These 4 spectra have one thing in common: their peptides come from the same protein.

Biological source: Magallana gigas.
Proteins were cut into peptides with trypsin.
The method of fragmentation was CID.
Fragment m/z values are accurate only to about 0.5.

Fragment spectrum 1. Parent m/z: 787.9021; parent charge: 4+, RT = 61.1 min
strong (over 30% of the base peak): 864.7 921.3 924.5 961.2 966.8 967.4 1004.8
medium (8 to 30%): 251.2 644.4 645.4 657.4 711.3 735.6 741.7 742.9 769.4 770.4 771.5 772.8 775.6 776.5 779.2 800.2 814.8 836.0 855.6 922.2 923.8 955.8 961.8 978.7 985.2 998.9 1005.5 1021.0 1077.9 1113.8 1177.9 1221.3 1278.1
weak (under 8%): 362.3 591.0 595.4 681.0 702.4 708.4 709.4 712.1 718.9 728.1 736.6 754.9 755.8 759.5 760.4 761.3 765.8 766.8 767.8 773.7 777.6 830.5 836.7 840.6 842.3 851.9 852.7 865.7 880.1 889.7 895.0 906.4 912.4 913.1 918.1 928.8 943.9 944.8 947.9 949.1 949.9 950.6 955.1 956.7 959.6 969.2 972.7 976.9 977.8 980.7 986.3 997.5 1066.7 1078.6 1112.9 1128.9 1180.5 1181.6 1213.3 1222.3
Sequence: HLESQLSEANAKIEEANRQIQDLNNQR [0.99]
Matched peaks:
- b2, 251.2
- y5, 644.4
- y5 M+1, 645.4
- b6, 708.4
- b13++ or b19-H2O+++, 711.3
- y12++, 735.6
- y6, 759.5
- y13++, 800.2
- y21+++, 814.8
- b22+++, 836.0
- y14-H2O++, 855.6
- y14++, 864.7
- b8-H2O, 906.4
- y15++, 921.3
- y24+++ or b17-H2O++, 923.8
- b8, 924.5
- y25+++, 966.8
- y16++, 985.2
- y26+++, 1004.8
- y17++, 1021.0
- y18++, 1077.9
- y20++, 1177.9
- b11, 1180.5
- b11 M+1, 1181.6
- y21++, 1221.3
- y22++, 1278.1

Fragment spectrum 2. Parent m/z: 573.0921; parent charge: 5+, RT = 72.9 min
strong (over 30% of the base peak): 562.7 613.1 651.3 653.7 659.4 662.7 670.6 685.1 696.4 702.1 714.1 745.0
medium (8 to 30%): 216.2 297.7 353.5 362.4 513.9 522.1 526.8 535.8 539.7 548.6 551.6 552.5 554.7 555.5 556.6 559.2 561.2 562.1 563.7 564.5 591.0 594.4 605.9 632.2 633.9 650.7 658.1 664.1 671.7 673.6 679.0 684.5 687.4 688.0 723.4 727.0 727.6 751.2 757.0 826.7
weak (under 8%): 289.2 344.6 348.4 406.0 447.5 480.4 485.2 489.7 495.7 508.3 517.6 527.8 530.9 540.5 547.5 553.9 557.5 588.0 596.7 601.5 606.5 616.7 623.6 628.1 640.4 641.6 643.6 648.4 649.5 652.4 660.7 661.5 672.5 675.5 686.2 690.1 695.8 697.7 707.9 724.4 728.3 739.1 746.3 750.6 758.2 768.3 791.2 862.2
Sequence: SKYSQESTDLAAQLEDAEHRIGALTK [0.99]
Matched peaks:
- b2, 216.2
- b5++, 297.7
- b6++, 362.4
- b9++, 513.9
- y10++, 548.6
- b5, 594.4
- b11++ or y11++, 605.9
- y17+++, 613.1
- y18+++, 651.3
- y12++, 670.6
- y19+++, 685.1
- b19+++, 702.1
- y20+++, 714.1
- b6, 723.4
- b6 M+1, 724.4
- y13++, 727.0
- y21+++, 757.0
- y15++ or b15++, 826.7

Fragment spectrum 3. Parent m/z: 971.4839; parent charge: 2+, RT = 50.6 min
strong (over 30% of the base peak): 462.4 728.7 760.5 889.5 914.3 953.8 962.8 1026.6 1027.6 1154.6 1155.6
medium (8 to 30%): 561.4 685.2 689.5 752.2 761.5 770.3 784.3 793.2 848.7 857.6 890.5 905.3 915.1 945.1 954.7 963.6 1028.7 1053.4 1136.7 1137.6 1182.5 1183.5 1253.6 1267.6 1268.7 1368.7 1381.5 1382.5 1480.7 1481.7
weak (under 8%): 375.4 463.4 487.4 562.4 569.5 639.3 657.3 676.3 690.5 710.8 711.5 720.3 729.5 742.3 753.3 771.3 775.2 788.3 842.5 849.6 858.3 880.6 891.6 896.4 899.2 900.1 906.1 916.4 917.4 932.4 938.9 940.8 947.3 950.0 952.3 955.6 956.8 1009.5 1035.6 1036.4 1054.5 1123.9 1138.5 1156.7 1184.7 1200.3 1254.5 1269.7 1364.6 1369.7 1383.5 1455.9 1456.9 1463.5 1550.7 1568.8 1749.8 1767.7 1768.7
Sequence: DLEESTLQHEAQVSSLR [0.99]
Matched peaks:
- y3, 375.4
- y4, 462.4
- y4 M+1, 463.4
- b4, 487.4
- y5, 561.4
- y5 M+1, 562.4
- b6-H2O, 657.3
- y12++, 685.2
- y6, 689.5
- y6 M+1, 690.5
- y13++, 728.7
- y7, 760.5
- y7 M+1, 761.5
- b7-H2O, 770.3
- b7-H2O M+1, 771.3
- b7, 788.3
- y14++, 793.2
- y15-H2O++, 848.7
- y15++, 857.6
- y8, 889.5
- y8 M+1, 890.5
- y16-H2O++, 905.3
- y16++, 914.3
- p-H2O++, 962.8
- y9-NH3, 1009.5
- y9, 1026.6
- y9 M+1, 1027.6
- b9-H2O, 1035.6
- b9, 1053.4
- b9 M+1, 1054.5
- y10-H2O, 1136.7
- y10-NH3, 1137.6
- y10-NH3 M+1, 1138.5
- y10, 1154.6
- y10 M+1, 1155.6
- b10, 1182.5
- b10 M+1, 1183.5
- b11, 1253.6
- b11 M+1, 1254.5
- y11, 1267.6
- y11 M+1, 1268.7
- b12-NH3, 1364.6
- y12, 1368.7
- y12 M+1, 1369.7
- b12, 1381.5
- b12 M+1, 1382.5
- y13, 1455.9
- y13 M+1, 1456.9
- b13, 1480.7
- b13 M+1, 1481.7
- b14-NH3, 1550.7
- b16-H2O, 1749.8

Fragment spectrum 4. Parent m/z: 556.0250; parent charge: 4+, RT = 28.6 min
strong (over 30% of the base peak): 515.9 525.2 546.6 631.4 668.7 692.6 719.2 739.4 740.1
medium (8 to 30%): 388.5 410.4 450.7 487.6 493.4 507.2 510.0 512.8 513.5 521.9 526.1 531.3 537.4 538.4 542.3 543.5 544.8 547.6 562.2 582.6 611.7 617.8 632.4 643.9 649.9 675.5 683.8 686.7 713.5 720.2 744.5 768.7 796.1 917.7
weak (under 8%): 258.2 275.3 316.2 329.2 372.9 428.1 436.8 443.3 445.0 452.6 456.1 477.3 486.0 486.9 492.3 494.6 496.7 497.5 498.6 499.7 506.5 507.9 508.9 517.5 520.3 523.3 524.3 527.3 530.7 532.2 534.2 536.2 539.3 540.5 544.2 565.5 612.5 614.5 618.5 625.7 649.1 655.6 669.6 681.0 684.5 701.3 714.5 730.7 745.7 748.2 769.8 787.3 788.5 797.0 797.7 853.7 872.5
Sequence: KKQTDTANEM(ox)ADQIDQLQK [0.99]
Matched peaks:
- b12+++, 450.7
- b13+++, 493.4
- b10++, 582.6
- b11++, 617.8
- y5, 631.4
- y5 M+1, 632.4
- b17+++, 649.9
- b12++, 675.5
- b18+++, 692.6
- b13++, 739.4
- y6, 744.5
- b14++, 796.1
- y7, 872.5
- b16++, 917.7

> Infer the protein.
Paramyosin (CGI_10025110, K1R1B3).

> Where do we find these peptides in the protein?
DLEESTLQHEAQVSSLR (194-210), KKQTDTANEMADQIDQLQK (211-229), HLESQLSEANAKIEEANRQIQDLNNQR (268-294), SKYSQESTDLAAQLEDAEHRIGALTK (295-320).

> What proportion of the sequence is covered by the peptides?
Coverage by residue: 89 of 712 (12%).